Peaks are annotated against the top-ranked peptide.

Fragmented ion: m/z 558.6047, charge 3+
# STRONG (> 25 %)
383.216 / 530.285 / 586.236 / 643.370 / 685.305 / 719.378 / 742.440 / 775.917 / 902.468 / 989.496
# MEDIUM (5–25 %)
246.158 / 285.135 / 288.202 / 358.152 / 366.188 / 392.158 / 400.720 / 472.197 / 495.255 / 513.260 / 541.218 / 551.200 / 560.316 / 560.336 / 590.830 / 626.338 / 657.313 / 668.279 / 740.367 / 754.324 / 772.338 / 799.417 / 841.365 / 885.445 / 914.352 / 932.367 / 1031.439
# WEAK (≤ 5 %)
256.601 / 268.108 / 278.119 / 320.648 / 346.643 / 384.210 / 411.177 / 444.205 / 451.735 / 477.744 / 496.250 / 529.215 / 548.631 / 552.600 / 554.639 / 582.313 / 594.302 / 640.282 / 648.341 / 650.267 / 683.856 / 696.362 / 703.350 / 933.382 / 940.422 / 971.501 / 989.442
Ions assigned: 246.158 -> y2 +AR | 383.216 -> y3 +H | 530.285 -> y4 +F | 643.370 -> y5 +I | 742.440 -> y6 +V | 902.468 -> y7 +C(cam) | 451.735 -> y7^2 | 989.496 -> y8 +S | 495.255 -> y8^2 | 740.367 -> y12^2 | 358.152 -> b3 +GHY | 472.197 -> b4 +N | 586.236 -> b5 +N | 685.305 -> b6 +V | 772.338 -> b7 +S | 932.367 -> b8 +C(cam) | 1031.439 -> b9 +V | 366.188 -> y3-NH3 | 513.260 -> y4-NH3 | 626.338 -> y5-NH3 | 885.445 -> y7-NH3 | 971.501 -> y8-H2O | 668.279 -> b6-NH3 | 754.324 -> b7-H2O | 914.352 -> b8-H2O | 657.313 -> a6 | 552.600 -> precursor-H2O^3 | 285.135 -> internal-FH | 392.158 -> internal-YNN | 529.215 -> internal-HYNN
Best candidate: GHYNNVSC(cam)VIFHAR - 99%
Precursor error: +1.8 ppm
Explained intensity: 71%
Bond coverage: 11 of 13
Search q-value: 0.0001
Measured neutral mass: 1672.792 Da

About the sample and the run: The sample material stems from Adineta vaga. The sample: material: whole animal soluble protein extract. The peptides result from digestion with trypsin. The spectra were recorded on timsTOF Pro.